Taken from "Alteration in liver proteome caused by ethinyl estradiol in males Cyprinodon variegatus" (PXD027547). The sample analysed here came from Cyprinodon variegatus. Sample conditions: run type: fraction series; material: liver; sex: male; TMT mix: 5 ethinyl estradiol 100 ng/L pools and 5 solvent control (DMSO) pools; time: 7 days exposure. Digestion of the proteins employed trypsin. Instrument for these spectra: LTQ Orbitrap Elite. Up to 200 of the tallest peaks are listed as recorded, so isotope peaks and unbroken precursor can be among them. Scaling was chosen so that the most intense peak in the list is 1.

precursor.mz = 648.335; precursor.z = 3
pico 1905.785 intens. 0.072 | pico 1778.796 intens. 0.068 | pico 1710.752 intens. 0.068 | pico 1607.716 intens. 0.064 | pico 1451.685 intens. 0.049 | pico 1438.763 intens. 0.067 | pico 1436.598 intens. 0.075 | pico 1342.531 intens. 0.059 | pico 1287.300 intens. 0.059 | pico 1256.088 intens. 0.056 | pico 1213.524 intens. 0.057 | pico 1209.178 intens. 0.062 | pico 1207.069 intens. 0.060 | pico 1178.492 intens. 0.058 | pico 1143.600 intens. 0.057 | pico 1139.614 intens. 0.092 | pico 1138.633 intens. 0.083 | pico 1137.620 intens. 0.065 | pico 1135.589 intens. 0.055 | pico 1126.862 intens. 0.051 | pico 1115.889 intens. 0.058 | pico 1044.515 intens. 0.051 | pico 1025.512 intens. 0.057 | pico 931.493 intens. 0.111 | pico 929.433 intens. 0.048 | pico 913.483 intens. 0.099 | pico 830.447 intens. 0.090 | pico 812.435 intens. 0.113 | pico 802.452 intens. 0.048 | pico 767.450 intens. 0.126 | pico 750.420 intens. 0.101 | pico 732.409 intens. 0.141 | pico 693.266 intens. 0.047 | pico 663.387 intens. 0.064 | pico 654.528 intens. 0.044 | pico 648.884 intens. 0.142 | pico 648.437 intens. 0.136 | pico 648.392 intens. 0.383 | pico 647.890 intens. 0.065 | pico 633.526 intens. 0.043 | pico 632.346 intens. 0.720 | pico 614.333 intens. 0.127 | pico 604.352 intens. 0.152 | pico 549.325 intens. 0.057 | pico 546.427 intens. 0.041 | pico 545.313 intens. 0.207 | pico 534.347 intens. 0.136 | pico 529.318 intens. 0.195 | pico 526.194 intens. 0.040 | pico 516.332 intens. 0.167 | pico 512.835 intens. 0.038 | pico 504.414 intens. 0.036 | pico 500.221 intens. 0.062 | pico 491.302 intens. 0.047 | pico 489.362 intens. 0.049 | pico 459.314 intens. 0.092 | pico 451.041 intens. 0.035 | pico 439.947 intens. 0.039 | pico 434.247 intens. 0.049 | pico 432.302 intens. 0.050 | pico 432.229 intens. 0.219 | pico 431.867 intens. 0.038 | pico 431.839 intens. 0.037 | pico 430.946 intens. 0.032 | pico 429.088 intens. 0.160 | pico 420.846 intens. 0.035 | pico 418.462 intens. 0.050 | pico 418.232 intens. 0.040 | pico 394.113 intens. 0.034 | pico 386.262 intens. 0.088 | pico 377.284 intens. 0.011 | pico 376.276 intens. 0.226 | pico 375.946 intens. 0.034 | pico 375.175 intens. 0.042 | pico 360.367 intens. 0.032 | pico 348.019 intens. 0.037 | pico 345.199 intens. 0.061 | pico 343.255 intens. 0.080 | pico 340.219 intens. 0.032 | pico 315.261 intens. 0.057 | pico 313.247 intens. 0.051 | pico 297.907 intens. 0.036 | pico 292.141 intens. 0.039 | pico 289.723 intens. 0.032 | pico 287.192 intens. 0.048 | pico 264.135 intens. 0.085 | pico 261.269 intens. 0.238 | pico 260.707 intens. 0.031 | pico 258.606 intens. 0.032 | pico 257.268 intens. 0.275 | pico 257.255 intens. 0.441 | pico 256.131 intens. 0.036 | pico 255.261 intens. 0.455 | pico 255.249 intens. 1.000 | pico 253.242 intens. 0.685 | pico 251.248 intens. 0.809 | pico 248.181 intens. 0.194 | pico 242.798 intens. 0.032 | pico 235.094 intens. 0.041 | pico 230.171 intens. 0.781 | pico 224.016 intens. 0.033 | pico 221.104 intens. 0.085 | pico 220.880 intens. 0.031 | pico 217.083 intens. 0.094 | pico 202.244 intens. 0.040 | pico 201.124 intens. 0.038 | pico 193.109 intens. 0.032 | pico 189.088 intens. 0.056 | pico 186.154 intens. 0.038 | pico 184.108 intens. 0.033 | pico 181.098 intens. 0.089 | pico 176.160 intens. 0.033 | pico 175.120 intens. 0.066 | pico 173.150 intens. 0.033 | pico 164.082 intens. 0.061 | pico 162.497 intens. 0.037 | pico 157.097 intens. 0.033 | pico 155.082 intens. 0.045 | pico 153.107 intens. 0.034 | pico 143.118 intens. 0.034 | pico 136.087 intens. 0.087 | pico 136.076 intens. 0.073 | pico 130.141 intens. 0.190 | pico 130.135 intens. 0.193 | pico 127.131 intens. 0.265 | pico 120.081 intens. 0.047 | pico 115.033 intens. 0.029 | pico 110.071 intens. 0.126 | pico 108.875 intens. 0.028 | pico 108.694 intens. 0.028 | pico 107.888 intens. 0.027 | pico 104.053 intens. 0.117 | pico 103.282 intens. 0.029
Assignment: [TMT6plex]-SDLSPTTMMSEGTK[TMT6plex]
Estimated probability: 99%
Next best: none
Share of listed intensity explained: 31%
Bonds covered: 9 of 13
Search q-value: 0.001
From protein: Biliverdin reductase B (A0A3Q2E5V0)
Organism: Cyprinodon variegatus
Neutral mass: 1941.983 Da
Fragment annotation:
mz,ion
104.053,M immonium
127.131,tag reporter
130.135,tag reporter
130.141,tag reporter
230.171,cleaved tag
376.276,y1
432.229,b2
459.314,y2-H2O
516.332,y3-H2O
534.347,y3
545.313,b3
604.352,a4
614.333,b4-H2O
632.346,b4
663.387,y4
732.409,y5-H2O
750.420,y5
802.452,a6
812.435,b6-H2O
830.447,b6
913.483,b7-H2O
931.493,b7
1044.515,b8-H2O